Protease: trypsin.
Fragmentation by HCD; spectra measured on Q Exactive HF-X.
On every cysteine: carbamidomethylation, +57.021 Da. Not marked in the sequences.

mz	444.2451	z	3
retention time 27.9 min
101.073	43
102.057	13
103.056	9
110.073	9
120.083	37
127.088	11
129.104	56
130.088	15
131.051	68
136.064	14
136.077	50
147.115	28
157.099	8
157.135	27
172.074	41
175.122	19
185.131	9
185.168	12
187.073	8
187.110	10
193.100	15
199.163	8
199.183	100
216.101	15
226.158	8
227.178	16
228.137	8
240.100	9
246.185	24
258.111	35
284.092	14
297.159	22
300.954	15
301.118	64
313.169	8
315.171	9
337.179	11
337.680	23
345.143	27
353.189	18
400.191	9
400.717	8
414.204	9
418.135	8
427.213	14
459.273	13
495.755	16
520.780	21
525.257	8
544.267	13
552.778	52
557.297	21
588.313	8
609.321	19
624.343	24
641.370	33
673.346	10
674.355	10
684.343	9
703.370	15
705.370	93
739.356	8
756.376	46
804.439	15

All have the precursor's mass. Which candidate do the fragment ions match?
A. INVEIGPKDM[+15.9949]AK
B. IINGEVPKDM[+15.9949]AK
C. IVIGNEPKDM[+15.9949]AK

(B)

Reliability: secure, 99%
Fragment assignments: 102.057 -> immonium E; 129.104 -> y1-H2O; 130.088 -> y1-NH3; 147.115 -> y1; 199.183 -> a2; 227.178 -> b2; 301.118 -> NGE internal; 353.189 -> y6(2+); 400.191 -> NGEV internal; 414.204 -> INGE internal; 495.755 -> y9(2+); 520.780 -> y10-CH4SO(2+); 544.267 -> y10-NH3(2+); 552.778 -> y10(2+); 557.297 -> b10(2+); 609.321 -> y11(2+); 641.370 -> y6-CH4SO; 705.370 -> y6; 804.439 -> y7